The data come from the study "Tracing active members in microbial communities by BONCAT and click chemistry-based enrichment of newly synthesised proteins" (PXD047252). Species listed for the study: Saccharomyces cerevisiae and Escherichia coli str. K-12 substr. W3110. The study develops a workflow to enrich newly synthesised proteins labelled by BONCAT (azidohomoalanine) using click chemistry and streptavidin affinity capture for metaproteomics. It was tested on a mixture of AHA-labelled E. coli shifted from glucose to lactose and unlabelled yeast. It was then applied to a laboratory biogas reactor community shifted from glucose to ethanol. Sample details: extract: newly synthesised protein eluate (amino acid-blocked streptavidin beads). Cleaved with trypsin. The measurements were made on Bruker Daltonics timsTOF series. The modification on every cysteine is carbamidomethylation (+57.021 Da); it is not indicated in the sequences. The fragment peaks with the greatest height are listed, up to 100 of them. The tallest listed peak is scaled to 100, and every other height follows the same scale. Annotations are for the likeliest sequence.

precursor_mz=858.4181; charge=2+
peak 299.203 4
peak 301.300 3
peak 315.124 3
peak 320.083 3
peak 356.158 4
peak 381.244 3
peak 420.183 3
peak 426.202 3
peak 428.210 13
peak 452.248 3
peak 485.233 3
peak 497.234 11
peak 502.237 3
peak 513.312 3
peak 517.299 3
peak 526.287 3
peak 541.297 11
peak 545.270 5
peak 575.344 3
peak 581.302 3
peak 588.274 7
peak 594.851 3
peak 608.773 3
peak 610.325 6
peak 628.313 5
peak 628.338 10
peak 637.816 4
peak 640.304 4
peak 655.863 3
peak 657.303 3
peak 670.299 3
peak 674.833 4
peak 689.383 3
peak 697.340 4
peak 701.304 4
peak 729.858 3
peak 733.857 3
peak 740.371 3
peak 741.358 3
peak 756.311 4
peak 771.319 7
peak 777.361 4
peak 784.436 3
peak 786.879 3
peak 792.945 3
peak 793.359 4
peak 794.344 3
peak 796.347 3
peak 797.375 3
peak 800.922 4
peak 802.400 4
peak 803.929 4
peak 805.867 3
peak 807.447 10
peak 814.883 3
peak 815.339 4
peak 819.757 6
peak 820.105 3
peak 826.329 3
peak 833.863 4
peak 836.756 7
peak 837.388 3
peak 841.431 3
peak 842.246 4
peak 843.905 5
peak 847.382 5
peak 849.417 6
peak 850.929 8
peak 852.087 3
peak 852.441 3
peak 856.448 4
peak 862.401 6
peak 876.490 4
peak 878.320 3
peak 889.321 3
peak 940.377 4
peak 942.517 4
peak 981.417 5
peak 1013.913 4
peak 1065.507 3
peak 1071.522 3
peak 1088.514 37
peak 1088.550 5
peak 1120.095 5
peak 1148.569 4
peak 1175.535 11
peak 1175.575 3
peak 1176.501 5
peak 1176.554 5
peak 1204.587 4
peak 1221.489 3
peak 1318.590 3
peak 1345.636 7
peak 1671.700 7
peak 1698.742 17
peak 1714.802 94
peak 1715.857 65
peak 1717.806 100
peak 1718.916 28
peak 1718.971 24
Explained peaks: y5 = 628.313, y7 +AY = 862.401, y10 +SPE = 1175.535, y10++ = 588.274, y12 +GL = 1345.636, b5 = 428.210, b6 +L = 541.297, b7 +S = 628.338, b11 = 1088.514, y15-NH3++ = 793.359, b7-H2O = 610.325, precursor-H2O++ = 849.417
ID: IADAGLSPEAYQNNPR
Confidence: 0.45
Other possibilities: none
Measured neutral mass: 1714.822 Da